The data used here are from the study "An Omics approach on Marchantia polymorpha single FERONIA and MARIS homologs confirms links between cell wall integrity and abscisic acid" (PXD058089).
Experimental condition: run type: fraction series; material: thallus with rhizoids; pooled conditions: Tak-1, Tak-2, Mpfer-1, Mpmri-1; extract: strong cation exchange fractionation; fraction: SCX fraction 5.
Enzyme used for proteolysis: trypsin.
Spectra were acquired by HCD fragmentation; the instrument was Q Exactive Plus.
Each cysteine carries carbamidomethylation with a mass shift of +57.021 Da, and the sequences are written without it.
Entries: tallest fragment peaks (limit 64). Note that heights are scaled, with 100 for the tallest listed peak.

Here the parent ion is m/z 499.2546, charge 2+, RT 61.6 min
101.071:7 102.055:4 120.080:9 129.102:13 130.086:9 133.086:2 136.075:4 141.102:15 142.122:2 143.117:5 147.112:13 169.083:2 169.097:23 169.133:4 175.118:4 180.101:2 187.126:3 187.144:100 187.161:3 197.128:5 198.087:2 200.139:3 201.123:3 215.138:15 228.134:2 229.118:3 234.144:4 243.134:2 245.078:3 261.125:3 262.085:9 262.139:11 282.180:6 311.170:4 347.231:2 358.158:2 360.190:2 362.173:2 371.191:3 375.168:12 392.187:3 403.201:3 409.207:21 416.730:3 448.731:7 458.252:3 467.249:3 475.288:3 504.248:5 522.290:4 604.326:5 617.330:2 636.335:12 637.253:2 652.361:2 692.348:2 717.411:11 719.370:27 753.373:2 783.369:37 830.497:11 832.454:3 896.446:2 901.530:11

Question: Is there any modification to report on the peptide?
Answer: Yes. To be listed: oxidation on M3.

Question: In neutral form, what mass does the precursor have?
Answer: The value is 996.495 Da, the product of (m/z − 1.00728) and 2.

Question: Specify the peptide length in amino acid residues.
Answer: The peptide has 8 residues.

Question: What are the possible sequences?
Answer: TLM[Oxidation]NIFDK
Est. probability: 99%

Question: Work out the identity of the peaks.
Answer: a2 at 187.144, y6 at 783.369, y6-CH4SO at 719.370, y3 at 409.207, b2 at 215.138, y1 at 147.112, y1-H2O at 129.102, internal LM[Oxidation]N at 375.168, y5 at 636.335, y2 at 262.139, imm. F at 120.080, internal M[Oxidation]N at 262.085, y1-NH3 at 130.086, y7 2+ at 448.731, b2-H2O at 197.128, y4 at 522.290, internal LM[Oxidation] at 261.125, y7-CH4SO 2+ at 416.730, internal NI-CO at 200.139, y6 2+ at 392.187, y7-CH4SO at 832.454, internal NI at 228.134, y7 at 896.446, b3 at 362.173, y6-CH4SO 2+ at 360.190

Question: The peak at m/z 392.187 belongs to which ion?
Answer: m/z 392.187 represents y6 2+, namely the last 6 residues (MNIFDK), charge 2+.

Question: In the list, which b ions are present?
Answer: b2 and b3.